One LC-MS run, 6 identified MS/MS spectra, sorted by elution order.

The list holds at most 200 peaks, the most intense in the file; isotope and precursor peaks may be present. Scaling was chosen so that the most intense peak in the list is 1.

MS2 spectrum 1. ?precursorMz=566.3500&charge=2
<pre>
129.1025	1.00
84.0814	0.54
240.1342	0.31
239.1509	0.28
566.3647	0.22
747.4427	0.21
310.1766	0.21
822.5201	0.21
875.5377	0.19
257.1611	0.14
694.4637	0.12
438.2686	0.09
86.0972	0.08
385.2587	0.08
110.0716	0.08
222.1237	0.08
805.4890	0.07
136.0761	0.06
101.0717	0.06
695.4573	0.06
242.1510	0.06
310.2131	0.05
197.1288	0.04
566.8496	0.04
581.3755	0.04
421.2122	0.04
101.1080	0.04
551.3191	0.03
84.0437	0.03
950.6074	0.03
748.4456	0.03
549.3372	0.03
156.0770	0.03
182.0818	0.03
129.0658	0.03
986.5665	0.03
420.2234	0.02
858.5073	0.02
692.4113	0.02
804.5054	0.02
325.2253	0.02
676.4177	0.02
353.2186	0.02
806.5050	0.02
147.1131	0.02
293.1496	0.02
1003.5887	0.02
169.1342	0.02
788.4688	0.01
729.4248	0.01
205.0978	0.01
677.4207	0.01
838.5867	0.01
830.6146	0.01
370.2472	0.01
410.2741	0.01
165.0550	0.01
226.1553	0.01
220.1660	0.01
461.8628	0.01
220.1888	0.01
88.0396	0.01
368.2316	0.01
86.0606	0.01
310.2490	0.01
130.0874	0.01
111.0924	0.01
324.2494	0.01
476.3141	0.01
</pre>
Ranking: {"KQKPVLQKY": 0.99}
Calculated mass: 1130.6812 Da
Labelled peaks:
y1 182.0818
y2 310.1766
y4 551.3191
y6 747.4427
y7 875.5377
y7 2+ 438.2686
y8 1003.5887
b2 257.1611
b3 385.2587
b5 581.3755
b6 694.4637
b7 822.5201
b8 950.6074
y2-NH3 293.1496
y3-H2O 420.2234
y3-NH3 421.2122
y7-NH3 858.5073
y8-NH3 986.5665
b2-H2O 239.1509
b2-NH3 240.1342
b3-NH3 368.2316
b7-H2O 804.5054
b7-NH3 805.4890
a1 101.1080
internal PV-CO 169.1342
internal PV 197.1288
internal KP 226.1553
internal LQ 242.1510
internal PVL 310.2131
internal KPV 325.2253
internal LQK 370.2472
internal PVLQK 566.3647
Imm-Q-NH3 84.0437
Imm-K-NH3 84.0814
Imm-L/I 86.0972
Imm-Q 101.0717
Imm-Y 136.0761
y6 M+1 748.4456

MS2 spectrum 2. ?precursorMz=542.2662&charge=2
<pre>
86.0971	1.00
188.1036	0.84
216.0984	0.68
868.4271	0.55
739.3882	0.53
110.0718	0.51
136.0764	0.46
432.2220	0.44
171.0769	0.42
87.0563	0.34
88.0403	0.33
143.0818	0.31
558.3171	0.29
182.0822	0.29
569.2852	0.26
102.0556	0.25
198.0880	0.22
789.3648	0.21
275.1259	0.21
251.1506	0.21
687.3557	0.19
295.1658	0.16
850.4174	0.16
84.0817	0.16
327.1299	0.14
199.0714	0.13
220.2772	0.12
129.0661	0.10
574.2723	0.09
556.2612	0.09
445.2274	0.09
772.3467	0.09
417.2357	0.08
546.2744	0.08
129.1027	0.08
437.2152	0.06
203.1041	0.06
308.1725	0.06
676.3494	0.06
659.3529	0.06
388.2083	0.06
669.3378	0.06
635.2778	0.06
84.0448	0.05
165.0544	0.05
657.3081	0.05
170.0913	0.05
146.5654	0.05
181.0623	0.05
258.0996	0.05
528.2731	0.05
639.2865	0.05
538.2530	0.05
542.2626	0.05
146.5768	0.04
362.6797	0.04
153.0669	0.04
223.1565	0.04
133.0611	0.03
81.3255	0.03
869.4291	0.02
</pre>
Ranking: {"NTEGLHHLY": 0.99}
Calculated mass: 1082.5145 Da
Labelled peaks:
y1 182.0822
y2 295.1658
y3 432.2220
y4 569.2852
y6 739.3882
y7 868.4271
b2 216.0984
b7 789.3648
y7-H2O 850.4174
b2-H2O 198.0880
b2-NH3 199.0714
b3-H2O 327.1299
b6-NH3 635.2778
b7-NH3 772.3467
a1 87.0563
a2 188.1036
precursor 2+ 542.2626
internal LH-CO 223.1565
internal LH 251.1506
internal HH 275.1259
internal GLH 308.1725
internal LHH 388.2083
internal EGLH 437.2152
Imm-E-H2O 84.0448
Imm-L/I 86.0971
Imm-E 102.0556
Imm-H 110.0718
Imm-Y 136.0764
y7 M+1 869.4291

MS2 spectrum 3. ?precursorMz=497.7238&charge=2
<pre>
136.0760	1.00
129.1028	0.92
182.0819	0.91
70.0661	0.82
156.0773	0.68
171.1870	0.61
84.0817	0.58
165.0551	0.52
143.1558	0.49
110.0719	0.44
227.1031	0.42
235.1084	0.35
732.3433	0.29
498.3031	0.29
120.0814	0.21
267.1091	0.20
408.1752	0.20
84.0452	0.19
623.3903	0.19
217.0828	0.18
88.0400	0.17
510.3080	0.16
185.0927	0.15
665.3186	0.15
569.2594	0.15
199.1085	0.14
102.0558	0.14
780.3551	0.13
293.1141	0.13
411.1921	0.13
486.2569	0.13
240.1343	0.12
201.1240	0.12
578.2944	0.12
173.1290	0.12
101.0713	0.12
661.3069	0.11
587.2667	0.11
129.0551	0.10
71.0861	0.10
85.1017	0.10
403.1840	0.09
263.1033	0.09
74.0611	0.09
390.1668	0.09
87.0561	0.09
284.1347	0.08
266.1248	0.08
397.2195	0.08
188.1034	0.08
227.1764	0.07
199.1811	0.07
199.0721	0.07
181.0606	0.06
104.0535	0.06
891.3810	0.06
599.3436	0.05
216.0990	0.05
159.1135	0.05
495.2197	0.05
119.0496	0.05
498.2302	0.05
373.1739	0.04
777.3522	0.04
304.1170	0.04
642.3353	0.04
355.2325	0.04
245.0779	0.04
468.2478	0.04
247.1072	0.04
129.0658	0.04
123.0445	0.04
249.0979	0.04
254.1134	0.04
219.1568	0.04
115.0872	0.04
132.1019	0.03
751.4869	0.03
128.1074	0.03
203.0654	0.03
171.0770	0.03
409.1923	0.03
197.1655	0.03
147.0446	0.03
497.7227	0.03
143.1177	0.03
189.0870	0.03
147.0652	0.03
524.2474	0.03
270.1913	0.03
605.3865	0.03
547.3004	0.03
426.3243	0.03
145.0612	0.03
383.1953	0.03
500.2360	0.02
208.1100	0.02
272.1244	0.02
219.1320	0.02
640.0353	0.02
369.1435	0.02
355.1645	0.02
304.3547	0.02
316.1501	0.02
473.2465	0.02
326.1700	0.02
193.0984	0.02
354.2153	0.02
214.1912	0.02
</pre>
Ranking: {"VTDSPSPEY": 0.95}
Calculated mass: 993.4291 Da
Labelled peaks:
y1 182.0819
y3 408.1752
b2 201.1240
b3 316.1501
b4 403.1840
b5 500.2360
b6 587.2667
y2-H2O 293.1141
y3-H2O 390.1668
b6-H2O 569.2594
a2 173.1290
precursor 2+ 497.7227
internal SPS-H2O 254.1134
internal SPS 272.1244
internal TDS 304.1170
Imm-P 70.0661
Imm-T 74.0611
Imm-E-H2O 84.0452
Imm-D 88.0400
Imm-E 102.0558
Imm-Y 136.0760

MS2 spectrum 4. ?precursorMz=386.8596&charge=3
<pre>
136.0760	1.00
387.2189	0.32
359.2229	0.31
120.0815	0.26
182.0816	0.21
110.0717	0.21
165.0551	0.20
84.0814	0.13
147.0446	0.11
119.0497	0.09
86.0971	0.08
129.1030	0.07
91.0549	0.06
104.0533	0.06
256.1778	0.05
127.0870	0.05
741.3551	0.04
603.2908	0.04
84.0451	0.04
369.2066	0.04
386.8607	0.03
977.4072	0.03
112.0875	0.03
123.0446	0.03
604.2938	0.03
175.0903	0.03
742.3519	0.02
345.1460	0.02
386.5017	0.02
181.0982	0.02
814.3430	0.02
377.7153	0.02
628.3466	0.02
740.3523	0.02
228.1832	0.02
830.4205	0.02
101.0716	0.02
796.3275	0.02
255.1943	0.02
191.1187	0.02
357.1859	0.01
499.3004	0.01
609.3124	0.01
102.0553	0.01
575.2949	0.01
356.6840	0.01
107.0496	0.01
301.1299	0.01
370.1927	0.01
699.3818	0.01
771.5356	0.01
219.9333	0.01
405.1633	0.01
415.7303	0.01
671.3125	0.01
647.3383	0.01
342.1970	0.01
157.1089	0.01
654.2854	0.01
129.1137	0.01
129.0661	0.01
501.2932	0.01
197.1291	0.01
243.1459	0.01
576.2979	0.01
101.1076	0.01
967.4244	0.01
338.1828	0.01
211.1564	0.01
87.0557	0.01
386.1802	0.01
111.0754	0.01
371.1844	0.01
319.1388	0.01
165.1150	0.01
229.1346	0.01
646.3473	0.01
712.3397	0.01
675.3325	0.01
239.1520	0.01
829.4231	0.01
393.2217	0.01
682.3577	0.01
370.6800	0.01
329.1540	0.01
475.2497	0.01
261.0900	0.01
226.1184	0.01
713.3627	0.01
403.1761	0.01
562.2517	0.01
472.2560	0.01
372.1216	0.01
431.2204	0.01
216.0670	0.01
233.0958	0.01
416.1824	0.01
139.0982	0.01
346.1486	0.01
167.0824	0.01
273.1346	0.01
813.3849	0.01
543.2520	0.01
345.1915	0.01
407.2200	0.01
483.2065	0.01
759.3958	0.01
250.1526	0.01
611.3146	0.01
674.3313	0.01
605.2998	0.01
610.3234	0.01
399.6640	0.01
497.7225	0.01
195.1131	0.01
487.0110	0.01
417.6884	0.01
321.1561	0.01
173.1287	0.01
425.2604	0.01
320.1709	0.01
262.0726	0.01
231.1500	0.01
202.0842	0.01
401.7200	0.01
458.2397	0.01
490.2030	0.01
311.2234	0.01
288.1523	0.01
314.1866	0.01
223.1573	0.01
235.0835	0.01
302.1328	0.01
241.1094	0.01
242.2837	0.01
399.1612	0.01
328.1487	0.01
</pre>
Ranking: {"KNKQEMAFY": 0.95}
Calculated mass: 1157.5539 Da
Labelled peaks:
y1 182.0816
y2 329.1540
b2 243.1459
b4 499.3004
b4 2+ 250.1526
b5 628.3466
b6 759.3958
b7 830.4205
b2-NH3 226.1184
b5-H2O 610.3234
b5-NH3 611.3146
b6-H2O 2+ 371.1844
b7-NH3 813.3849
a1 101.1076
precursor 3+ 386.8607
internal EM-CO 233.0958
internal EM 261.0900
Imm-E-H2O 84.0451
Imm-K-NH3 84.0814
Imm-N 87.0557
Imm-Q 101.0716
Imm-E 102.0553
Imm-M 104.0533
Imm-F 120.0815
Imm-Y 136.0760

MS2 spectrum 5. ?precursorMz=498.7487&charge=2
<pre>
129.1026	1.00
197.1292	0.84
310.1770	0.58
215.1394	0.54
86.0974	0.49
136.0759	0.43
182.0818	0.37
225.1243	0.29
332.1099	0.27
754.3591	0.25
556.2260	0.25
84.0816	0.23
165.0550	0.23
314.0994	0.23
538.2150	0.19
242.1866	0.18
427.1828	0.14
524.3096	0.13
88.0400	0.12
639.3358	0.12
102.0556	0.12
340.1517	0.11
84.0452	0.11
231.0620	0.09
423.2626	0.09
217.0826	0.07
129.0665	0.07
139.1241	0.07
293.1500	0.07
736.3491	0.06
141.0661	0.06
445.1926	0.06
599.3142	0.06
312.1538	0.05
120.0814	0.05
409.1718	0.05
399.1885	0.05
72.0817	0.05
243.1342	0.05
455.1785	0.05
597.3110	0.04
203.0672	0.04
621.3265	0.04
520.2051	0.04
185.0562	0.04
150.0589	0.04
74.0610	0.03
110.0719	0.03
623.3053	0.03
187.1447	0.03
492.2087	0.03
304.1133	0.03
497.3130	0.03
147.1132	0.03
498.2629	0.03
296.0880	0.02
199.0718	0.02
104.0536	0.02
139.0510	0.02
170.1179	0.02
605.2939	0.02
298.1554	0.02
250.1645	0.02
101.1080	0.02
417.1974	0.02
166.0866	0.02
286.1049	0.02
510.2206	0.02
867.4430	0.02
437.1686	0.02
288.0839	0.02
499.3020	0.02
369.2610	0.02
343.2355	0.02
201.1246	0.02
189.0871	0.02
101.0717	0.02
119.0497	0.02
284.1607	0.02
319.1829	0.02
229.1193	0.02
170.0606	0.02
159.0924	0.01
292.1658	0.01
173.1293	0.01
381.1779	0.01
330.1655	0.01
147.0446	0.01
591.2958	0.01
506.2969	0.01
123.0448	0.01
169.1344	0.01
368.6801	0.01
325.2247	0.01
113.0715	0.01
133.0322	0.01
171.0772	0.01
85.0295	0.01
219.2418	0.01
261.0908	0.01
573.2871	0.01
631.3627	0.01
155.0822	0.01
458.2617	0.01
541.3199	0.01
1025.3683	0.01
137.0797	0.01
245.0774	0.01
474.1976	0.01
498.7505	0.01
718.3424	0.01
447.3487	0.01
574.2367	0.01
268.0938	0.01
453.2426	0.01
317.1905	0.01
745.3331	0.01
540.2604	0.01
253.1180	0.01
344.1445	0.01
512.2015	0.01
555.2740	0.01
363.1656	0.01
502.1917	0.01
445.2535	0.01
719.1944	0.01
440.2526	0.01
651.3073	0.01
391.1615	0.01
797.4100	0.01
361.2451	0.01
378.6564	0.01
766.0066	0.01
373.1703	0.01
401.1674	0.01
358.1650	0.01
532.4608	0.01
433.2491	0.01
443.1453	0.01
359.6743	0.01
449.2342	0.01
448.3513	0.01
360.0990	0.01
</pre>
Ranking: {"ELDDTLKY": 0.99}
Calculated mass: 995.4811 Da
Labelled peaks:
y1 182.0818
y2 310.1770
y3 423.2626
y4 524.3096
y5 639.3358
y6 754.3591
y7 867.4430
b2 243.1342
b3 358.1650
b5 574.2367
y2-H2O 292.1658
y2-NH3 293.1500
y4-H2O 506.2969
y5-H2O 621.3265
y6-H2O 736.3491
y6-H2O 2+ 368.6801
b2-H2O 225.1243
b3-H2O 340.1517
b4-H2O 455.1785
b5-H2O 556.2260
b7-H2O 797.4100
a1 102.0556
a2 215.1394
a3 330.1655
precursor 2+ 498.7505
internal DT-CO 189.0871
internal DT-H2O 199.0718
internal LD-CO 201.1246
internal DD-CO 203.0672
internal DT 217.0826
internal LD 229.1193
internal DD 231.0620
internal LK 242.1866
internal DDT-H2O 314.0994
internal TLK-H2O 325.2247
internal DDT 332.1099
internal TLK 343.2355
internal LDD 344.1445
internal LDDT 445.1926
internal DTLK 458.2617
Imm-T 74.0610
Imm-E-H2O 84.0452
Imm-K-NH3 84.0816
Imm-L/I 86.0974
Imm-D 88.0400
Imm-K 101.1080
Imm-Y 136.0759
Imm-Y M+1 137.0797

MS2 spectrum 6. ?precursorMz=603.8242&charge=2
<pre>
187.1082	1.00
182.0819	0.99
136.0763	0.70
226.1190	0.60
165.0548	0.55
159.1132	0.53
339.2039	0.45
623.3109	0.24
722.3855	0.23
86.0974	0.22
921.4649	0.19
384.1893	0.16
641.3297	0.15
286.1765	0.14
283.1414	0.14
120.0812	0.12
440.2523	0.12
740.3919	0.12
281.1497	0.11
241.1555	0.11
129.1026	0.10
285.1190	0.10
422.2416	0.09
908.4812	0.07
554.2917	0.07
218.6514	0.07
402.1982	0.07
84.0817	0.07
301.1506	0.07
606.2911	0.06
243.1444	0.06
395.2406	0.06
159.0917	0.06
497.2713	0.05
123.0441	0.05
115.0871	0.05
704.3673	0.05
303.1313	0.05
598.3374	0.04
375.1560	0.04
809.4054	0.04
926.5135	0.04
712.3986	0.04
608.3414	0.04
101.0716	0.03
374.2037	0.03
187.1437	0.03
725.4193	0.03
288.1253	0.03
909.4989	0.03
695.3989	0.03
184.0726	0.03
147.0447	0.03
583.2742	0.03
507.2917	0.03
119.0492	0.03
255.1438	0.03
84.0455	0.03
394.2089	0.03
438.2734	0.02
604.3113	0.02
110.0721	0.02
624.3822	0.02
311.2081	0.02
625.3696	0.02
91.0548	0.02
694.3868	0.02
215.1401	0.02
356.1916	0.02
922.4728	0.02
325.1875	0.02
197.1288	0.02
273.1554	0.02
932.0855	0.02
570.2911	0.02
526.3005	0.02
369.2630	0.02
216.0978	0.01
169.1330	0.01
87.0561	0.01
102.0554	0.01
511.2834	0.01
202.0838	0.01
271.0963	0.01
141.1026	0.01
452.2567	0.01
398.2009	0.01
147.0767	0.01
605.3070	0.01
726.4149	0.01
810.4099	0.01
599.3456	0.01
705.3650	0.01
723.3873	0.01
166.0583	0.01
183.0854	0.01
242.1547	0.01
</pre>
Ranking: {"SVVPQLTGGSVY": 0.99}
Calculated mass: 1205.6292 Da
Labelled peaks:
y1 182.0819
y2 281.1497
y6 583.2742
y9 921.4649
b2 187.1082
b3 286.1765
b5 511.2834
b7 725.4193
b10-H2O 908.4812
a2 159.1132
internal VP-CO 169.1330
internal GGS-H2O 184.0726
internal LT-CO 187.1437
internal VP 197.1288
internal GGS 202.0838
internal LT 215.1401
internal TGG 216.0978
internal PQ 226.1190
internal GGSV 301.1506
internal TGGS 303.1313
internal VPQ 325.1875
internal PQL 339.2039
internal VPQL 438.2734
internal PQLT 440.2523
internal PQLTG 497.2713
internal PQLTGG 554.2917
Imm-Q-NH3 84.0455
Imm-L/I 86.0974
Imm-Q 101.0716
Imm-Y 136.0763
y1 M+1 183.0854
y9 M+1 922.4728

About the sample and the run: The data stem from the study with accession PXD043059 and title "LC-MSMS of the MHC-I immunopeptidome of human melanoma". The origin of the sample is Homo sapiens. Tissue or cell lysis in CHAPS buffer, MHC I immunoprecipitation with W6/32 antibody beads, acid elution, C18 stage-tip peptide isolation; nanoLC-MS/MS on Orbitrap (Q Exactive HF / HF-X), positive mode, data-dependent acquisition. Sample details: extract: MHC class I immunoprecipitated peptides. Enzyme field: none; sample not digested.